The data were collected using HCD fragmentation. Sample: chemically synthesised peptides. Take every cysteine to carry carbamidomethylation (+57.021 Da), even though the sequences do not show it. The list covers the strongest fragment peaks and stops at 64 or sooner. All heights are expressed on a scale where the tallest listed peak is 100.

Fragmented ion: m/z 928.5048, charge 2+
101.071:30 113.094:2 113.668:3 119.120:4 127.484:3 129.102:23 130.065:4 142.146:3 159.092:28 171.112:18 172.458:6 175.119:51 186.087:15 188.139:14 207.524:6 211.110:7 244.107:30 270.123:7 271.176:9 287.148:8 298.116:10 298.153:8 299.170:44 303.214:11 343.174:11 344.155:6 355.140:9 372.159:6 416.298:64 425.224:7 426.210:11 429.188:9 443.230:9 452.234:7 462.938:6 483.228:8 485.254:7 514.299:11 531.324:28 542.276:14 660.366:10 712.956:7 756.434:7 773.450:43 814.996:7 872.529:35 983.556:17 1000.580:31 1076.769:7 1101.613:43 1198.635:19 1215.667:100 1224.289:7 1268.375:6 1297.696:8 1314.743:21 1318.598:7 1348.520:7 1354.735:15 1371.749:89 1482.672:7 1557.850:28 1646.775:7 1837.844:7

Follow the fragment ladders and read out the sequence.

The precursor at m/z 928.5048, charge 2+, has a neutral mass of 1854.995 Da.

y ladder as read from the C-terminus, with water plus a proton (19.018) as the base:
y1 175.119: +156.101 = R
y2 303.214: +128.095 = K
y3 416.298: +113.084 = L/I
y4 531.324: +115.026 = D
y5 660.366: +129.042 = E
y6 773.450: +113.084 = L/I
y7 872.529: +99.079 = V
y8 1000.580: +128.051 = Q
y9 1101.613: +101.033 = T
y10 1215.667: +114.054 = N
y11 1314.743: +99.076 = V
y12 1371.749: +57.006 = G
Step from the final y ion to the whole peptide (MH+): 484.25 = a gap (residues unknown)

b ladder as read from the N-terminus, with a proton (1.007) as the base:
b2 171.112: +170.105 = perhaps A + V, or G + L/I (order unknown)
b3 299.170: +128.058 = Q
b4 485.254: +186.084 = W
b5 542.276: +57.022 = G

The steps fix {170.105}QWGVNTQVLEDLKR, where a mass stands for residues that they leave open. Each L may be isoleucine.

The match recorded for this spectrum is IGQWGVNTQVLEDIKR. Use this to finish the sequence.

IG weighs 170.106, for the gap of 170.105.
Its calculated mass is 1854.995 Da, and the precursor gives 1854.995.

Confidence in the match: 99%
Fragment assignments: 1215.667 y(10)+, 1371.749 y(12)+, 416.298 y(3)+, 175.119 y(1)+, 299.170 b(3)+, 773.450 y(6)+, 1101.613 y(9)+, 872.529 y(7)+, 1000.580 y(8)+, 244.107 internal WG, 101.071 imm(Q), 159.092 imm(W), 1557.850 y(13)+, 531.324 y(4)+, 1314.743 y(11)+, 1198.635 y(10)-NH3+, 171.112 b(2)+, 983.556 y(8)-NH3+, 186.087 internal GQ, 1354.735 y(12)-NH3+, 542.276 b(5)+, 303.214 y(2)+, 514.299 y(4)-NH3+, 343.174 internal WGV, 660.366 y(5)+, 271.176 a(3)+, 429.188 internal GQWG, 1297.696 y(11)-NH3+, 756.434 y(6)-NH3+, 485.254 b(4)+, 344.155 internal NTQ